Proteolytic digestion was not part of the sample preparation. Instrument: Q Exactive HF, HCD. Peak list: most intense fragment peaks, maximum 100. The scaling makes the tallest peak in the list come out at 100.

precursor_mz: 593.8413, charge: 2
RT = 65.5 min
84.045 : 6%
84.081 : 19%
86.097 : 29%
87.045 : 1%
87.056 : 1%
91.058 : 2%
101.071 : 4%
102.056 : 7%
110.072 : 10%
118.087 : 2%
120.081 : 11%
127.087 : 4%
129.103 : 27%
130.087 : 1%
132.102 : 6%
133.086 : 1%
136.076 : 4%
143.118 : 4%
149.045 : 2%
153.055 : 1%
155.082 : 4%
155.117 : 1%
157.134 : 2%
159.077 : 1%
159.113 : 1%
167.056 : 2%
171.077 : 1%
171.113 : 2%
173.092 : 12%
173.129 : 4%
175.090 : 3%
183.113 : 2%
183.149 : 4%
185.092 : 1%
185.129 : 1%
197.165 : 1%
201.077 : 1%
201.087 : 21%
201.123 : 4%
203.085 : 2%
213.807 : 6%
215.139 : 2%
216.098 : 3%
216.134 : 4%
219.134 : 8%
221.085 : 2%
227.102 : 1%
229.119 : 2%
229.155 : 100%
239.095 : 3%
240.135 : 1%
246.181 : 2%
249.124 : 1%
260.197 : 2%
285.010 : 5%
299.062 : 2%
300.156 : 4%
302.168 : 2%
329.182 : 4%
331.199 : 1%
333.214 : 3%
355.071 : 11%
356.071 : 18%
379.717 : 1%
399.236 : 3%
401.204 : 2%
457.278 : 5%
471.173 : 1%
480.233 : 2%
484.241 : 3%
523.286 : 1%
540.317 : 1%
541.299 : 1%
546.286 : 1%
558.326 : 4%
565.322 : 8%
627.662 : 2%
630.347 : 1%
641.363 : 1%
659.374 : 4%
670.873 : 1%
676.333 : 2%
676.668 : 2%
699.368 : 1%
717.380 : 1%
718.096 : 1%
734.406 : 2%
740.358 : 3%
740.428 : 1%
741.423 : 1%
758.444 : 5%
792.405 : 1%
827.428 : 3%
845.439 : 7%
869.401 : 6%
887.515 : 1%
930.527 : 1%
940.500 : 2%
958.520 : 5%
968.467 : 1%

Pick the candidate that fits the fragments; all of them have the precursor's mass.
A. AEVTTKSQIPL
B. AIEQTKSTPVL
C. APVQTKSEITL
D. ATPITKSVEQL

Answer: A

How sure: 0.99
Identified fragments: imm(E-H2O) at 84.045 | imm(K-NH3) at 84.081 | imm(L/I) at 86.097 | imm(Q) at 101.071 | imm(E) at 102.056 | y1 at 132.102 | a2 at 173.092 | internal VT-CO at 173.129 | internal VT-H2O at 183.113 | b2 at 201.087 | internal VT at 201.123 | internal SQ at 216.098 | internal KS at 216.134 | internal EV at 229.119 | y2 at 229.155 | b3 at 300.156 | internal SQI at 329.182 | internal TTK at 331.199 | b4 at 401.204 | internal KSQI at 457.278 | b5-H2O at 484.241 | b6 at 630.347 | b7-H2O at 699.368 | b7 at 717.380 | b8-H2O at 827.428 | b8 at 845.439 | y8 at 887.515 | a9 at 930.527 | b9 at 958.520